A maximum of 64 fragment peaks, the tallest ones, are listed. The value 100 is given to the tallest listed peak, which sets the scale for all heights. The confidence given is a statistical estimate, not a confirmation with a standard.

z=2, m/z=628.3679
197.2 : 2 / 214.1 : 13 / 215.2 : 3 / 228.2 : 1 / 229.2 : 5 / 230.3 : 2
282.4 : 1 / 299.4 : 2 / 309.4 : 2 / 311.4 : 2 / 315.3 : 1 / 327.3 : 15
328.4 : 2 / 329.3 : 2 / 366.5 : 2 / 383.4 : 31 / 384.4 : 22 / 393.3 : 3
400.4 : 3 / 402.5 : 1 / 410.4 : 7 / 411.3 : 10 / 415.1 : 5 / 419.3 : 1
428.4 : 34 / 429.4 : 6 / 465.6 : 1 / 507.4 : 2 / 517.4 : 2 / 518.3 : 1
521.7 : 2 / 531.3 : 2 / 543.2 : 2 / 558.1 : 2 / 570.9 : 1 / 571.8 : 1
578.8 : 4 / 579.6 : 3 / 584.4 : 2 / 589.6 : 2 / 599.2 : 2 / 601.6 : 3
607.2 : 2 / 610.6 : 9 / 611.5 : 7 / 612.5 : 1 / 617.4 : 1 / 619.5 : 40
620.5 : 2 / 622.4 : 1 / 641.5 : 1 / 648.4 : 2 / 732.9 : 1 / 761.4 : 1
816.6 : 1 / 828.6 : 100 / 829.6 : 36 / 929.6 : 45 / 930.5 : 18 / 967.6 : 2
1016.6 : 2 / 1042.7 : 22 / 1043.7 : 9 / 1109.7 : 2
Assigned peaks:
828.6: y8
415.1: y8++
929.6: y9 +T
1042.7: y10 +I
214.1: b2 +VN
327.3: b3 +I
428.4: b4 +T
967.6: b9
1109.7: b11 +AA
309.4: b3-H2O
410.4: b4-H2O
411.3: b4-NH3
507.4: b5-H2O
400.4: a4
619.5: p-H2O++
429.4: b4 iso1
829.6: y8 iso1
930.5: y9 iso1
1043.7: y10 iso1
Top candidate: VNITPLTDIAAK
Conf.: 0.99
Precursor mass error: +2.3 ppm
Intensity explained: 72%
Bonds covered: 5 of 11
Neutral mass: 1254.721 Da
Residues the ladder does not order: V1-N2, P5-I9

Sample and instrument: Species listed for the study: Bathymodiolus thermophilus and Bathymodiolus azoricus. The sample: material: gill tissue. The protein sample was treated with trypsin for digestion. Fragments were measured at unit resolution, so match them within 0.5 m/z.